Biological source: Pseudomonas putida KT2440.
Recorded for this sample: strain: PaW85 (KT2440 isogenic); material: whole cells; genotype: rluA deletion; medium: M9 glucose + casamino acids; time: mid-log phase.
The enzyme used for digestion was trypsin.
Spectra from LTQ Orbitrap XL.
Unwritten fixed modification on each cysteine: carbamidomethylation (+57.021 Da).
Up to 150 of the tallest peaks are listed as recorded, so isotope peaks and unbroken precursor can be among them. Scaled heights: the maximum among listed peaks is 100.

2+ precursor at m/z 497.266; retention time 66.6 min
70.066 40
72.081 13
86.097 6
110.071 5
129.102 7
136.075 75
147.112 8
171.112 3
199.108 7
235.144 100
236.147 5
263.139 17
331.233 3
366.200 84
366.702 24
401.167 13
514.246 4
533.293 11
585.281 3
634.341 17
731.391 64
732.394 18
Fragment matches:
* 147.112 = y1 +K
* 331.233 = y3 +LA
* 533.293 = y5 +SD
* 634.341 = y6 +T
* 731.391 = y7 +P
* 366.200 = y7²⁺
* 263.139 = b2 +YV
* 129.102 = y1-H2O
* 235.144 = a2
* 171.112 = int PT-CO
* 199.108 = int PT
* 401.167 = int PTSD
* 70.066 = imm P
* 72.081 = imm V
* 86.097 = imm L/I
* 136.075 = imm Y
* 236.147 = a2 isotope
* 366.702 = y7²⁺ isotope
* 732.394 = y7 isotope
Top candidate: YVPTSDLAK - 0.99
Chemical formula: C45H72N10O15
Calculated mass: 992.5179 Da
Protein: Helicase HerA central domain-containing protein (PP_4448, Q88EL4)
Protein positions: 448-456
Neutral mass: 992.517 Da